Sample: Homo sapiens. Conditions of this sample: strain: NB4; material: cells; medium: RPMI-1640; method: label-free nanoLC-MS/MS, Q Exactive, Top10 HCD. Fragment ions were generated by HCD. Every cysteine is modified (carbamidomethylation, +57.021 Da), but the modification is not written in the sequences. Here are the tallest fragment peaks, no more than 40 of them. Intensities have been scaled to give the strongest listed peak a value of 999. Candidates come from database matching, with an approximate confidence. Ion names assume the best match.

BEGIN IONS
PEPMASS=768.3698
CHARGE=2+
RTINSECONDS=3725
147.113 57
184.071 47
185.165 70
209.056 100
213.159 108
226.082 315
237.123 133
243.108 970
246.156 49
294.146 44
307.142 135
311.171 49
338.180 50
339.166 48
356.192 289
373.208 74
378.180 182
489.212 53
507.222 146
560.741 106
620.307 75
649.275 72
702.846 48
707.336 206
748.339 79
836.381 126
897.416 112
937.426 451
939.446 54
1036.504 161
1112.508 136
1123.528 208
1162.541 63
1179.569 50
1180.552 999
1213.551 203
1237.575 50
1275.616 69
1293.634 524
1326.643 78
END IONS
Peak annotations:
y1: 147.113
b2-NH3: 226.082
b2: 243.108
y2: 307.142
b3-H2O: 338.180
b3-NH3: 339.166
b3: 356.192
y3: 378.180
y4-H2O: 489.212
y4: 507.222
y5: 620.307
y6: 707.336
y7: 836.381
y8: 937.426
y9: 1036.504
y10: 1123.528
y11-H2O: 1162.541
y11: 1180.552
y12-H2O: 1275.616
y12: 1293.634
Likeliest peptide: NQIGSVTESIQ(+0.98)ACK, possible / NQIGSVTESLQ(+0.98)ACK, possible
The sequence fits with Ile and with Leu.
Neutral mass: 1534.725 Da